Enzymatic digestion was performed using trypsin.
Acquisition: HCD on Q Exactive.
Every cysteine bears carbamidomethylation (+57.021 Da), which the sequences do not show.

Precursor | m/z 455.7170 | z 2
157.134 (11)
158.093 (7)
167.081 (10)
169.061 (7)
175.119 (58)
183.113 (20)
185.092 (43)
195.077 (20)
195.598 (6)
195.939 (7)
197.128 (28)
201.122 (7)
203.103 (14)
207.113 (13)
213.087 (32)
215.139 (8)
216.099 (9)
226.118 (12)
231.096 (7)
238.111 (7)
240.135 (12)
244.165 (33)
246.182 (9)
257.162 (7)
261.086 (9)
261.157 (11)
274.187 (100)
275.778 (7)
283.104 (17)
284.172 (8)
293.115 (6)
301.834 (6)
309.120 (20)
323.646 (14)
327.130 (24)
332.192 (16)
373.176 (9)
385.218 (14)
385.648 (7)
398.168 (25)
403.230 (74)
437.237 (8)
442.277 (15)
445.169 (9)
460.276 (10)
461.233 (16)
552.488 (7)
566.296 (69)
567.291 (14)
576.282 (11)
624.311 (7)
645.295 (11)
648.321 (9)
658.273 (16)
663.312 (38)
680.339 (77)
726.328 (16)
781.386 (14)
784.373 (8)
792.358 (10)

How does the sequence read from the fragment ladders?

For the precursor at m/z 455.7170 in charge state 2+, the neutral mass is 909.419 Da.

y-ion ladder, read starting at the C-terminus, from H2O plus a proton (19.018):
y1 175.119: +156.101 = R
y2 274.187: +99.068 = V
y3 403.230: +129.043 = E
y4 566.296: +163.066 = Y
y5 680.339: +114.043 = N
y6 781.386: +101.047 = T
From the final y ion to the full peptide (MH+): 129.04 = E

Matched peptide: ETNYEVR. Calculated mass: 909.419 Da.

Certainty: very high
Matched peaks: y1-NH3 = 158.09, y1 = 175.12, a2 = 203.10, b2-H2O = 213.09, internal TN = 216.10, b2 = 231.10, y2-NH3 = 257.16, y2 = 274.19, internal YE = 293.12, b3-H2O = 327.13, y3-H2O = 385.22, y3 = 403.23, y4 = 566.30, y5-NH3 = 663.31, y5 = 680.34, y6 = 781.39